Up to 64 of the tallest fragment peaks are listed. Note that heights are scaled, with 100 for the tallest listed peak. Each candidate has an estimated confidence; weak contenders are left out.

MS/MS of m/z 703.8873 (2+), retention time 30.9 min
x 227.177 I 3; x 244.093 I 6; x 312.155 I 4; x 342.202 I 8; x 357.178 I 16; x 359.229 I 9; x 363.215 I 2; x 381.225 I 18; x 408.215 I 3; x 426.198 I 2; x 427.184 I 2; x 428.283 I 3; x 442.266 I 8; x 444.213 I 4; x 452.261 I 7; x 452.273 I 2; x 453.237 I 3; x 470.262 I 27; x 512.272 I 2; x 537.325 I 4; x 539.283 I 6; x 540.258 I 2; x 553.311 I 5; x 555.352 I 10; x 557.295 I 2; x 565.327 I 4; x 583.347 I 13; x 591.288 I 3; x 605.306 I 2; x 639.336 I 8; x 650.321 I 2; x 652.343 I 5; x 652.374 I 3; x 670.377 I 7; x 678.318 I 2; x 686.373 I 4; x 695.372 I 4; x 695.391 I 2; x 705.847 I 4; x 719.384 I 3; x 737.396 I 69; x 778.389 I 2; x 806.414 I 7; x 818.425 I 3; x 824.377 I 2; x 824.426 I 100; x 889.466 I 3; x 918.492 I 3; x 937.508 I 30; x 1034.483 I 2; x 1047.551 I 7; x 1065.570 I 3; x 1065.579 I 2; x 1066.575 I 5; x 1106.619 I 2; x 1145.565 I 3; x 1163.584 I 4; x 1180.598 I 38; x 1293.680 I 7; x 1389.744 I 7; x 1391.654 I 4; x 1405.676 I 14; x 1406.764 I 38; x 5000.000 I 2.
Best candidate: ILDQISPSTAPHK
Estimated probability: 50%
Close rivals: LLDQLSPSTAPHK [50%]
I/L variants: identical fragment masses.
Measured neutral mass: 1405.760 Da
Peak identities (first sequence):
227.177	b2
244.093	int DQ
342.202	b3
357.178	int LDQ
363.215	y3-H2O
381.225	y3
442.266	a4
444.213	int DQIS
452.261	y4
453.237	b4-NH3
470.262	b4
553.311	y5
555.352	a5
583.347	b5
591.288	int PSTAPH
670.377	b6
695.372	precursor-NH3++
719.384	y7-H2O
737.396	y7
806.414	y8-H2O
824.426	y8
937.508	y9
1047.551	y10-H2O
1065.570	y10
1180.598	y11
1293.680	y12
1406.764	precursor

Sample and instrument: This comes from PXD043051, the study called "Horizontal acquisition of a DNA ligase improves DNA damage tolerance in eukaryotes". Sample origin: Adineta vaga. The sample: material: whole animal soluble protein extract. Digestion enzyme: trypsin. Instrument = timsTOF Pro.